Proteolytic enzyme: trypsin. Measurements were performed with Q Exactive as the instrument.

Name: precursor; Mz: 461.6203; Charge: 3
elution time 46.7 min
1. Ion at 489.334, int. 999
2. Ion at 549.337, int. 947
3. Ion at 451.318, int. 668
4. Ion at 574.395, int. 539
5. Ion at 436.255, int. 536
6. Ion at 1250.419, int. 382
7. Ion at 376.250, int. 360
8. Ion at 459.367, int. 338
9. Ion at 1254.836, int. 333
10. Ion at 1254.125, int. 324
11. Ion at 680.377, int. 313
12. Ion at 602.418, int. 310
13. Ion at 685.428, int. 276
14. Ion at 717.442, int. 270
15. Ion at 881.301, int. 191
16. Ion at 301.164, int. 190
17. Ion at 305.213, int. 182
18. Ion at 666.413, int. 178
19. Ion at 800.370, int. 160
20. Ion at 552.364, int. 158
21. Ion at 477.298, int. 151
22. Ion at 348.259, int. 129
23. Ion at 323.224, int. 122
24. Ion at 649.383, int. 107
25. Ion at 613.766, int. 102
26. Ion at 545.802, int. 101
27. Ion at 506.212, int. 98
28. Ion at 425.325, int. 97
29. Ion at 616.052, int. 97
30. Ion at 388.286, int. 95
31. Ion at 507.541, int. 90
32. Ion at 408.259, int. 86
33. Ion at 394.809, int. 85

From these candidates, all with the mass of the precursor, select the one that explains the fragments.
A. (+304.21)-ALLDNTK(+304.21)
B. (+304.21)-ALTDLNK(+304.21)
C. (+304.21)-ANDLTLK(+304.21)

The answer is A, (+304.21)-ALLDNTK(+304.21). The counts of b and y ions that match are 7 for A, 3 for B and 2 for C.

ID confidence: 0.99
Annotated peaks: 451.318 [y1], 552.364 [y2], 666.413 [y3], 376.250 [b1], 489.334 [b2], 602.418 [b3], 717.442 [b4], 649.383 [y3-17], 348.259 [a1], 305.213 [whole tag]